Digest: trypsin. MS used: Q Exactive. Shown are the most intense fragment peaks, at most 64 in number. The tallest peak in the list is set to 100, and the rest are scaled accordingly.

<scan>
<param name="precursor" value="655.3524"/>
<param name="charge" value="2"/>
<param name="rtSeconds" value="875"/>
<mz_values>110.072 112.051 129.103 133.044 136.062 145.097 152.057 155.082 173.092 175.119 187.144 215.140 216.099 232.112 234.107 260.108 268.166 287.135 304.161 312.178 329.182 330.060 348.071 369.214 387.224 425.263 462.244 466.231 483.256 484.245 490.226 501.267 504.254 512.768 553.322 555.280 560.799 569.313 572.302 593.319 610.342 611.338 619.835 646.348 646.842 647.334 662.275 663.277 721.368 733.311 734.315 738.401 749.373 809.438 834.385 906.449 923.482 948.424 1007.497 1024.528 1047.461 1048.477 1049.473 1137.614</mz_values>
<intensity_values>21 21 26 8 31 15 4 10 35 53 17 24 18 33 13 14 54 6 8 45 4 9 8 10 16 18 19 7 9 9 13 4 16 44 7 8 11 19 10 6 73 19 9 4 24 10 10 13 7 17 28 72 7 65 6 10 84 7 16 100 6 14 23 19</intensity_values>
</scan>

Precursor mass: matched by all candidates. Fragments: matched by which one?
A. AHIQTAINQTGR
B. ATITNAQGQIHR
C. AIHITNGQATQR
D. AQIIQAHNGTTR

B, namely ATITNAQGQIHR. For the b and y ions, the match counts are 2 for A, 18 for B, 5 for C and 2 for D.

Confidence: high, 99%
Peak identities: 175.119 y1, 312.178 y2, 425.263 y3, 553.322 y4, 610.342 y5, 738.401 y6, 809.438 y7, 923.482 y8, 462.244 y8(2+), 1024.528 y9, 512.768 y9(2+), 1137.614 y10, 569.313 y10(2+), 619.835 y11(2+), 173.092 b2, 387.224 b4, 501.267 b5, 572.302 b6, 593.319 y5-NH3, 721.368 y6-NH3, 906.449 y8-NH3, 1007.497 y9-NH3, 504.254 y9-NH3(2+), 560.799 y10-NH3(2+), 155.082 b2-H2O, 268.166 b3-H2O, 369.214 b4-H2O, 483.256 b5-H2O, 484.245 b5-NH3, 555.280 b6-NH3, 145.097 a2, 646.348 prec-H2O(2+), 646.842 prec-NH3(2+), 187.144 internal TI-CO, 215.140 internal TI, 216.099 internal TN, 287.135 internal TNA, 329.182 internal ITN, 110.072 imm(H), 611.338 y5+i, 647.334 prec-NH3(2+)+i